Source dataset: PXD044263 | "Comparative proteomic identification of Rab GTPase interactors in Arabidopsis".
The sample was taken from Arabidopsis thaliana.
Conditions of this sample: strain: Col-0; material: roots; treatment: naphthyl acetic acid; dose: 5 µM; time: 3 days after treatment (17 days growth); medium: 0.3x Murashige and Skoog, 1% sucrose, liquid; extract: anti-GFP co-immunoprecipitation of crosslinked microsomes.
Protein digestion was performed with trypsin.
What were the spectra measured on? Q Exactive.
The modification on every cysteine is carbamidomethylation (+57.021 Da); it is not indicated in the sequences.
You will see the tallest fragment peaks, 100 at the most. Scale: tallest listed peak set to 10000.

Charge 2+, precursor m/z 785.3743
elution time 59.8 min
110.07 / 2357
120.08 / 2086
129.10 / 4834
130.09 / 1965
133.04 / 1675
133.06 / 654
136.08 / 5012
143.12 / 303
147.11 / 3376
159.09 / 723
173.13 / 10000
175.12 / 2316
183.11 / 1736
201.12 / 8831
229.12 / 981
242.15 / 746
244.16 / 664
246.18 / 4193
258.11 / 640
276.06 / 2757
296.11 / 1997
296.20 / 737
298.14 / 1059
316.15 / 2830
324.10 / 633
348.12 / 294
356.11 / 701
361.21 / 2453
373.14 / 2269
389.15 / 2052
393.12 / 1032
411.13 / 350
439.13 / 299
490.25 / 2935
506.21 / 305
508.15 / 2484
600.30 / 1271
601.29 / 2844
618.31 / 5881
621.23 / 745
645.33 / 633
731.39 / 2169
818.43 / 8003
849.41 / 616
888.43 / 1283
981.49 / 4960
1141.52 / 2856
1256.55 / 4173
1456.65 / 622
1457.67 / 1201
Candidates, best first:
- ISLDCYSIQEDVK | near certain
Formula: C67H108N16O25S
Theoretical neutral mass: 1568.7392 Da
Error: -3.3 ppm
Share of listed intensity explained: 83%
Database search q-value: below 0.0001
Measured neutral mass: 1568.734 Da
Peak assignments:
  173.13 a2+
  201.12 b2+
  818.43 y7+
  618.31 y5+
  136.08 Y immonium
  981.49 y8+
  129.10 y1-H2O+
  246.18 y2+
  1256.55 y10+
  147.11 y1+
  490.25 y4+
  1141.52 y9+
  601.29 y5-NH3+
  316.15 int SLD
  276.06 int DC
  361.21 y3+
  373.14 int QED
  389.15 int LDC
  296.11 int CY-CO
  130.09 y1-NH3+
  183.11 b2-H2O+
  133.04 C(cam) immonium
  600.30 y5-H2O+
  298.14 int SLD-H2O
  393.12 int CYS-H2O
  229.12 int LD
  242.15 int IQ
  296.20 b3-H2O+
  258.11 int QE
  324.10 int CY
  1456.65 y12+
  411.13 int CYS
  439.13 int DCY